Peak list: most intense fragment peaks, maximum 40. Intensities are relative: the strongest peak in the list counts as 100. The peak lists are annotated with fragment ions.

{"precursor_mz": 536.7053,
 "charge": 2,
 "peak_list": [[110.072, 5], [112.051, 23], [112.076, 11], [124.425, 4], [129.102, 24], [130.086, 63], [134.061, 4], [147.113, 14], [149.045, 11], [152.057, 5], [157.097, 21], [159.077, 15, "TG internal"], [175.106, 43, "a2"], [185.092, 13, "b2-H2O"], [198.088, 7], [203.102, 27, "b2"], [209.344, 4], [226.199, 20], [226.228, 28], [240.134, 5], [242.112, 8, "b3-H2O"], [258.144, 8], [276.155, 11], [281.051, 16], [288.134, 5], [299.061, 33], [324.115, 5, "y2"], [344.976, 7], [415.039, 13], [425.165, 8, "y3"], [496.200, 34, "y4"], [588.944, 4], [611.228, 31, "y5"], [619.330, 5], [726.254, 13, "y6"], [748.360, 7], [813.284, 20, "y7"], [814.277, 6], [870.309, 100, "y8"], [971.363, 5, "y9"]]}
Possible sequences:
- TTGSDDATC[Methylthio]R	confident
Elemental formula: C38H65N13O19S2 | Source protein: Guanine nucleotide-binding protein G(I)/G(S)/G(T) subunit beta-2 (GNB2, P62879) | Observed mass: 1071.396 Da | Cleavage: one end was not made by the enzyme

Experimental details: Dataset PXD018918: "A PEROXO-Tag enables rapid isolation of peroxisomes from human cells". This one is from Homo sapiens. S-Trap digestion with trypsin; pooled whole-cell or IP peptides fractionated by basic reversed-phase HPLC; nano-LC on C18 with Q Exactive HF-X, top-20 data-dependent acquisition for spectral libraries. Proteins were proteolysed with trypsin. Instrument of acquisition: Q Exactive HF-X.